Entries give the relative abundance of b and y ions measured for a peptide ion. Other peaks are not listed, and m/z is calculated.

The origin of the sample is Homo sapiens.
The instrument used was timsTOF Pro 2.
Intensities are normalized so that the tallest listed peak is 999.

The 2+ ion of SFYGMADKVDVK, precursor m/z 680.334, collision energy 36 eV
235.108; 848 = b2
246.181; 137 = y2
361.208; 383 = y3
398.171; 753 = b3
455.193; 944 = b4
460.277; 972 = y4
588.372; 684 = y5
657.270; 397 = b6
703.398; 588 = y6
772.297; 739 = b7
774.436; 712 = y7
905.476; 643 = y8
962.498; 725 = y9
999.460; 137 = b9
1114.487; 999 = b10
1125.561; 643 = y10

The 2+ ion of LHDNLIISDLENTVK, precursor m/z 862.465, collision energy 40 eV
246.181; 485 = y2
251.150; 346 = b2
366.177; 633 = b3
461.272; 495 = y4
480.220; 228 = b4
593.304; 999 = b5
703.398; 297 = y6
706.388; 811 = b6
818.425; 228 = y7
819.472; 297 = b7
905.457; 99 = y8
906.504; 237 = b8
1018.542; 574 = y9
1021.531; 208 = b9
1131.626; 712 = y10
1134.615; 356 = b10
1244.710; 228 = y11
1263.658; 198 = b11
1358.753; 455 = y12
1473.780; 277 = y13

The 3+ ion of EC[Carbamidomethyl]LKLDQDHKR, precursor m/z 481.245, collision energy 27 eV
440.273; 454 = y3
456.238; 799 = y7++
520.286; 599 = y8++
555.300; 200 = y4
576.828; 200 = y9++
1039.564; 999 = y8

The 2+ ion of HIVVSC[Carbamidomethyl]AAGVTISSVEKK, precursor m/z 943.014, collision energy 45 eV
251.150; 611 = b2
350.219; 164 = b3
404.250; 626 = y3
449.287; 597 = b4
503.319; 298 = y4
677.383; 492 = y6
696.350; 313 = b6
767.387; 149 = b7
838.424; 209 = b8
990.583; 164 = y9
1047.604; 373 = y10
1118.642; 567 = y11
1189.679; 328 = y12
1349.709; 343 = y13
1436.741; 492 = y14
1535.810; 999 = y15
1634.878; 164 = y16

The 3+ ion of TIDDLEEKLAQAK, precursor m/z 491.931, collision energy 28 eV
330.166; 290 = b3
394.237; 270 = y7++
417.246; 240 = y4
445.193; 110 = b4
458.759; 529 = y8++
515.301; 440 = y9++
530.330; 999 = y5
572.814; 350 = y10++
630.328; 959 = y11++
658.425; 460 = y6
687.320; 100 = b6
787.467; 220 = y7
916.510; 340 = y8

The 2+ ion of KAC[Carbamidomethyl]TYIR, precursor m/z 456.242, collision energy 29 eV
288.203; 235 = y2
451.266; 189 = y3
552.314; 226 = y4
624.281; 184 = b5
712.345; 580 = y5
783.382; 999 = y6

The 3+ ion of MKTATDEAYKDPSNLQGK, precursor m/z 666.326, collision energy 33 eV
332.193; 426 = y3
361.190; 200 = b3
389.176; 478 = b7++
429.719; 113 = y8++
432.228; 209 = b4
445.277; 582 = y4
493.767; 130 = y9++
559.320; 226 = y5
610.817; 226 = y11++
627.787; 669 = b11++
646.352; 87 = y6
648.302; 391 = b6
675.338; 582 = y12++
732.852; 426 = y13++
743.405; 921 = y7
777.345; 408 = b7
783.376; 547 = y14++
818.894; 999 = y15++
858.432; 730 = y8
869.418; 408 = y16++
933.466; 478 = y17++
986.527; 217 = y9
1139.540; 217 = b10
1149.590; 96 = y10
1220.627; 243 = y11
1254.567; 200 = b11
1464.697; 200 = y13
1565.744; 434 = y14

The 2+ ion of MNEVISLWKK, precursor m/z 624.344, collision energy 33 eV
246.091; 133 = b2
375.133; 888 = b3
461.287; 644 = y3
474.202; 400 = b4
661.403; 555 = y5
774.487; 422 = y6
873.556; 999 = y7
1002.598; 500 = y8
1116.641; 111 = y9

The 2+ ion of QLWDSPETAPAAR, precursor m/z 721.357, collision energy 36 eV
242.150; 599 = b2
414.246; 100 = y4
428.229; 849 = b3
485.283; 440 = y5
586.331; 420 = y6
630.288; 370 = b5
715.373; 639 = y7
812.426; 999 = y8
899.458; 619 = y9
1014.485; 350 = y10
1200.564; 100 = y11
1267.595; 210 = b12